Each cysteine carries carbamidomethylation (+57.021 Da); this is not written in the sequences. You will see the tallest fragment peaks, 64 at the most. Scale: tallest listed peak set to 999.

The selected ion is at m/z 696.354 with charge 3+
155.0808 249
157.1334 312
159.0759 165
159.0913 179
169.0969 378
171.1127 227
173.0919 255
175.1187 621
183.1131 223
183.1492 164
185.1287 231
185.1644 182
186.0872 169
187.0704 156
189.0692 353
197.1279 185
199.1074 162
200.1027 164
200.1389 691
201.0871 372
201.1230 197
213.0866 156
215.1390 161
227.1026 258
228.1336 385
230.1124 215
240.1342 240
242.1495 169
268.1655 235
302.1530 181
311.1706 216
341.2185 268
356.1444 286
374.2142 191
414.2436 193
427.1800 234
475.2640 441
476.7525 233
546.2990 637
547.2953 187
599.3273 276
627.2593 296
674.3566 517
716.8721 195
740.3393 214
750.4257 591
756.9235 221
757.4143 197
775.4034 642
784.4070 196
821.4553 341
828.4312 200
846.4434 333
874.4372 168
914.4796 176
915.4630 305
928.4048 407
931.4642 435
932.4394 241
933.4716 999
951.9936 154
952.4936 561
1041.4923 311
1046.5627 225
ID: MGLPEEAAELISATQATAQR
Confidence in the match: very high, 99%
PTMs: none; Backbone bonds with an ion: 12 of 19; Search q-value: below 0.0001; Protein match: histidine kinase (SPO3297, Q5LNB5); Organism: Ruegeria pomeroyi; Neutral mass: 2086.040 Da; Residues whose order the peaks leave open: M1-G2, P4-E9, A18-Q19
Fragment ions: y9 (933.4716), y7 (775.4034), y5 (546.2990), y1 (175.1187), y6 (674.3566), y4 (475.2640), b9 (928.4048), b2 (189.0692), y8 (846.4434), b10 (1041.4923), y9-18 (915.4630), internal PEEAAE (627.2593), internal PEE (356.1444), internal GLP (268.1655), internal PEEA (427.1800), y10 (1046.5627), y8-18 (828.4312), y3 (374.2142), b3 (302.1530)

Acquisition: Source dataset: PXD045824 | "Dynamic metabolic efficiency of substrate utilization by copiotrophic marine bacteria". Organisms in this study: Alteromonas macleodii and Ruegeria pomeroyi DSS-3. Sample details: strain: DSS-3; material: cells; medium: glucose + acetate. The peptides result from digestion with trypsin. The instrument used was Orbitrap Fusion.